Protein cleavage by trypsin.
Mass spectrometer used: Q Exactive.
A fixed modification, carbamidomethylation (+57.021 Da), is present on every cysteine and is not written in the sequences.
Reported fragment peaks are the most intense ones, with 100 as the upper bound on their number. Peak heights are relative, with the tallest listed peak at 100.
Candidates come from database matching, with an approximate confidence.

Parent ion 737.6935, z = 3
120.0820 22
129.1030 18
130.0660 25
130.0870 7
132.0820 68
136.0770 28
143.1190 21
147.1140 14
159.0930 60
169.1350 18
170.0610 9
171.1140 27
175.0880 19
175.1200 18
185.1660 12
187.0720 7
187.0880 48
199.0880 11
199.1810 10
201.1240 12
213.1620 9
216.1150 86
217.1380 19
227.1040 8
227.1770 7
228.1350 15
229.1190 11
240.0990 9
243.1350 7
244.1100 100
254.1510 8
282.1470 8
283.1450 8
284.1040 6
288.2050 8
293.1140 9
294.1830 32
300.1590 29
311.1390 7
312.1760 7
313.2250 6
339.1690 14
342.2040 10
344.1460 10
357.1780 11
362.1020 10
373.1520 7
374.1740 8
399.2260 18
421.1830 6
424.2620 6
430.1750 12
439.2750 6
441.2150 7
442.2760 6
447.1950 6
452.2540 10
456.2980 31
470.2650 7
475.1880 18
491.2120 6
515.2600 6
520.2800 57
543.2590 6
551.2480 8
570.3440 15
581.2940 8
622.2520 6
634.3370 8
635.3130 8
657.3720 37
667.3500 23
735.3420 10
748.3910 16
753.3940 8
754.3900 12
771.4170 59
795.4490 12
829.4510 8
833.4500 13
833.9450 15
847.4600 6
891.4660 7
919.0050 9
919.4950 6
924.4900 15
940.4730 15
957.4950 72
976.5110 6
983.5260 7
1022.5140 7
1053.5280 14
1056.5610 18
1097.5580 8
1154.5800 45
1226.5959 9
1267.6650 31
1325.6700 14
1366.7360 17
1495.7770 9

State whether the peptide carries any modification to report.
No modification to report.

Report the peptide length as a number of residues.
Its length is 18 residues.

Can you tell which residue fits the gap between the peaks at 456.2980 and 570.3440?
That is a gap of 114.0460, so it matches asparagine (N) (residue mass 114.0429).

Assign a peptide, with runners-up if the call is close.
IMDDIFYEQVWNSNPALR
Probability correct: 99%

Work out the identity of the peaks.
175.1200 (y1); 288.2050 (y2); 456.2980 (y4); 570.3440 (y5); 657.3720 (y6); 771.4170 (y7); 957.4950 (y8); 1056.5610 (y9); 475.1880 (b4); 735.3420 (b6); 754.3900 (y7-NH3); 940.4730 (y8-NH3); 217.1380 (a2); 447.1950 (a4); 339.1690 (EQV-H2O internal); 344.1460 (DDI internal); 357.1780 (EQV internal); 362.1020 (MDD internal); 543.2590 (EQVW internal); 120.0820 (imm F); 136.0770 (imm Y); 159.0930 (imm W)

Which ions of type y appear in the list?
y1, y2, y4, y5, y6, y7, y8 and y9.

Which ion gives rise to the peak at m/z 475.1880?
The signal at m/z 475.1880 is annotated b4: the first 4 residues (IMDD), charge 1+.

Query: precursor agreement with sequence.
With a calculated m/z of 737.6895, the error comes to +5.4 ppm.

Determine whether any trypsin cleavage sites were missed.
It has none.